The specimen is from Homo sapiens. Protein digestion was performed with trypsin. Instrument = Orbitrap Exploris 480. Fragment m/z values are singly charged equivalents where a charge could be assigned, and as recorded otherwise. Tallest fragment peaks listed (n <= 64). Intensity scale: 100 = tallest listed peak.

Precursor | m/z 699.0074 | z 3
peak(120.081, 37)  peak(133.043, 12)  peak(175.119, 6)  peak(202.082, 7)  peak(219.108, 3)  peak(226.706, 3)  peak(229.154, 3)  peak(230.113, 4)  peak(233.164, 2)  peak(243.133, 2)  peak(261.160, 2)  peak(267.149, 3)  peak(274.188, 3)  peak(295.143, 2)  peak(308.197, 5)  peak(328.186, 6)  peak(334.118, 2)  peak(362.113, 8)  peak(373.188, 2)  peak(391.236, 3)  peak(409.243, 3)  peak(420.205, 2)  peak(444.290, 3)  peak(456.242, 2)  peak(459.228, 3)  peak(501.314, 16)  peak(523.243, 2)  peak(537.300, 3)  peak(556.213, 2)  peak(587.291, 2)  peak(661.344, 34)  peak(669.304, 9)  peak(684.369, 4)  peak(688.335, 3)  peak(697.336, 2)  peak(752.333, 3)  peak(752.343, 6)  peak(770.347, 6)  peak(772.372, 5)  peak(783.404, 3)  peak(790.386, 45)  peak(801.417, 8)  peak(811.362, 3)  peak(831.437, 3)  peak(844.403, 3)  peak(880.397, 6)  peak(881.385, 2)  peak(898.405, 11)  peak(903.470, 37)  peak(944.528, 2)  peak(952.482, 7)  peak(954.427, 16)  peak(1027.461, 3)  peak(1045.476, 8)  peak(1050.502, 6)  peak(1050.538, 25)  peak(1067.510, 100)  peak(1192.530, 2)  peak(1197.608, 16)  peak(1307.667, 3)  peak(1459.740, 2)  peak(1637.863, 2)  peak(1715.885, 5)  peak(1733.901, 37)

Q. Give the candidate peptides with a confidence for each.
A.
#1 SNC(+57.02)PPLTQFFLEC(+57.02)GGLVR (confidence 99%)

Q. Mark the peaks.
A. 790.386 is y7 | 120.081 is immonium F | 1733.901 is y15 | 903.470 is y8 | 661.344 is y6 | 1050.538 is y9 | 501.314 is y5 | 1197.608 is y10 | 133.043 is immonium C(cam) | 898.405 is b8 | 669.304 is b6 | 1045.476 is b9 | 362.113 is b3 | 202.082 is b2 | 880.397 is b8-H2O | 752.343 is b7-H2O | 175.119 is y1 | 770.347 is b7 | 308.197 is int PPL | 1715.885 is y15-H2O | 772.372 is y7-H2O | 684.369 is int PPLTQF | 230.113 is int TQ | 444.290 is y4 | 537.300 is int PPLTQ | 1307.667 is y11-H2O | 1027.461 is b9-H2O | 274.188 is y2 | 267.149 is int FF-CO | 409.243 is int PPLT | 556.213 is b5 | 881.385 is b8-NH3 | 295.143 is int FF | 233.164 is int FL-CO | 1192.530 is b10 | 334.118 is a3 | 261.160 is int FL | 243.133 is int LE

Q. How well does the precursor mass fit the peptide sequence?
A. That is an error of -1.1 ppm, since the calculated m/z is 699.0082.